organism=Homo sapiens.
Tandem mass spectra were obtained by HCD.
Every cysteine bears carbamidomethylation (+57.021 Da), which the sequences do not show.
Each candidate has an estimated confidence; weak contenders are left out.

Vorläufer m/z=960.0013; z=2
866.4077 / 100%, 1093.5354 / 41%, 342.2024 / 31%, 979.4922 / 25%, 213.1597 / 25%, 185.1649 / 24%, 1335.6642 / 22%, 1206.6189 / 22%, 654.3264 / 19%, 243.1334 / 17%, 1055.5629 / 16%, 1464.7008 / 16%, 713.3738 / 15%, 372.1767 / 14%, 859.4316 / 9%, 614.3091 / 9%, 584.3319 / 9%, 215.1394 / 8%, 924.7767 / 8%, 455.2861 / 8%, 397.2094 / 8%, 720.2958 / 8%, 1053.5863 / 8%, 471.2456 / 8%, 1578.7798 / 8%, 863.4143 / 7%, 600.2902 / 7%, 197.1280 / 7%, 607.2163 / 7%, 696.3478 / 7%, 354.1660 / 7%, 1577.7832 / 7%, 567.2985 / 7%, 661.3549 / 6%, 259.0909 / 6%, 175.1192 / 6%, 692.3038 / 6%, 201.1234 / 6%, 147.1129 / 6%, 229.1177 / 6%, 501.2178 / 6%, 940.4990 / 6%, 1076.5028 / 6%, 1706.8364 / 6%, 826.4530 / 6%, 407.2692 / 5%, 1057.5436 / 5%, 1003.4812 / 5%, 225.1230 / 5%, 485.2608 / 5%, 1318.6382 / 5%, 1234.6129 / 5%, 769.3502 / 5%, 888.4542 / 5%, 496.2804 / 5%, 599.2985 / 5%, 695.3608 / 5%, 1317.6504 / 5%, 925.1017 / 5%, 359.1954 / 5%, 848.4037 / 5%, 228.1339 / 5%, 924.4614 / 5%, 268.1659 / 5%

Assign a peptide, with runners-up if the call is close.
- VIELEELNLPDSCFLK | 90%

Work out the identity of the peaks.
866.4077 is y7, 1093.5354 is y9, 342.2024 is b3, 979.4922 is y8, 213.1597 is b2, 185.1649 is a2, 1335.6642 is y11, 1206.6189 is y10, 654.3264 is y5, 243.1334 is int IE, 1464.7008 is y12, 713.3738 is b6, 372.1767 is int ELE, 584.3319 is b5, 215.1394 is int IE-CO, 455.2861 is b4, 1053.5863 is b9, 1578.7798 is y13 iso1, 607.2163 is int PDSCF, 354.1660 is int ELE-H2O, 1577.7832 is y13, 567.2985 is y4, 259.0909 is int EE, 147.1129 is y1, 501.2178 is int ELEE, 940.4990 is b8, 1076.5028 is y9-NH3, 1706.8364 is y14, 826.4530 is b7, 407.2692 is y3, 225.1230 is int IE-H2O, 485.2608 is int IELE, 1318.6382 is y11-NH3, 769.3502 is y6, 695.3608 is b6-H2O, 1317.6504 is y11-H2O, 848.4037 is y7-H2O, 228.1339 is int LN